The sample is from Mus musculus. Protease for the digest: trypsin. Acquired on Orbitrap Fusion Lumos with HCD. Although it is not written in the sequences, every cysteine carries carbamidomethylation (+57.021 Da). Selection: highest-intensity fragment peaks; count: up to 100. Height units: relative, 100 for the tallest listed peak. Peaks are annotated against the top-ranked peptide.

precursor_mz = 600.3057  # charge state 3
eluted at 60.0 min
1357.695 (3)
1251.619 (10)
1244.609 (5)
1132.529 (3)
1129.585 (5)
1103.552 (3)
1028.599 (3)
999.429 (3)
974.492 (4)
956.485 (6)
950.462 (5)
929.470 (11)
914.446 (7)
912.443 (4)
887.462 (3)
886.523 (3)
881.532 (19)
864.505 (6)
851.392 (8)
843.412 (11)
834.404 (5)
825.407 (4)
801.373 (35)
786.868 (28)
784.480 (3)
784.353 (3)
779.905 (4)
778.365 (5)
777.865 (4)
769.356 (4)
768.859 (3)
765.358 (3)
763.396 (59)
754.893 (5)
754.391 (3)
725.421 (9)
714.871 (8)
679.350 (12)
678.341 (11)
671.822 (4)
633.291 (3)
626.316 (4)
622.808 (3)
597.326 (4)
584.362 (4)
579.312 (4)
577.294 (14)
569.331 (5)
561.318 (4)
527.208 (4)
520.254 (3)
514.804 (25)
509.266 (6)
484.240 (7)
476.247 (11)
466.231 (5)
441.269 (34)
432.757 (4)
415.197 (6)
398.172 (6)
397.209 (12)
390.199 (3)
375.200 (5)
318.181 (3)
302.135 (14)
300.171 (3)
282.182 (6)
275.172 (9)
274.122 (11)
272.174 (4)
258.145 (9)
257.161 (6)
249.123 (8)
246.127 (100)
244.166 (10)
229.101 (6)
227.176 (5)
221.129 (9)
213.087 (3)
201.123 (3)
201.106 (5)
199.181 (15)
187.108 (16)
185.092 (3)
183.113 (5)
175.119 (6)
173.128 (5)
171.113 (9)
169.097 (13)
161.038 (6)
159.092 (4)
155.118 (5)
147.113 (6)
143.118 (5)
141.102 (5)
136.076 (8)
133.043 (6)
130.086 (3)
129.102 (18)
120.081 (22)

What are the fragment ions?
129.102 y1-H2O; 130.086 y1-NH3; 133.043 a1; 147.113 y1; 246.127 a2; 257.161 y2-H2O; 258.145 y2-NH3; 274.122 b2; 275.172 y2; 282.182 int. IPA; 390.199 y3; 397.209 int. PALD; 484.240 int. PALDS; 509.266 y14 3+; 527.208 int. PANED; 597.326 int. PALDSL; 622.808 y11 2+; 679.350 y12 2+; 714.871 y13 2+; 754.391 y14-H2O 2+; 754.893 y14-H2O 2+ iso1; 763.396 y14 2+; 784.353 y7-NH3; 801.373 y7; 912.443 y8-NH3; 929.470 y8; 1129.585 y10; 1244.609 y11; 1357.695 y12

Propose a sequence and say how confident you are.
  CIPALDSLKPANEDQK | confident